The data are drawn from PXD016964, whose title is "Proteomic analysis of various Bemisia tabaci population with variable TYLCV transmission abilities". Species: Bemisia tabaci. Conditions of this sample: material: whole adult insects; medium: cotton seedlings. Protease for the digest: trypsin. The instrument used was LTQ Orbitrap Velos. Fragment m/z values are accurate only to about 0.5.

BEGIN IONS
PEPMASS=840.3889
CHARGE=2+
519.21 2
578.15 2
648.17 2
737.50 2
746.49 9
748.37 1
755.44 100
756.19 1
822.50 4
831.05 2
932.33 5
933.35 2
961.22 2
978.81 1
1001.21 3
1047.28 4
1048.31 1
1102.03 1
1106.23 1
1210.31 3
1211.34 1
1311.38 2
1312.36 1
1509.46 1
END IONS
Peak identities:
648.17: y5
932.33: y8
1047.28: y9
1210.31: y10
1311.38: y11
755.44: y13^2
746.49: y13-H2O^2
933.35: y8+i
1048.31: y9+i
1211.34: y10+i
1312.36: y11+i
Best match: GIPTTYDGNLEDEQK, confident
Modifications: none | Elemental formula: C71H110N18O29 | Intensity explained: 85% | Backbone bonds with an ion: 6 of 14 | Species: Bemisia tabaci | Order not fixed by the main ion series: G1-I2, P3-T4, G8-L10, E11-K15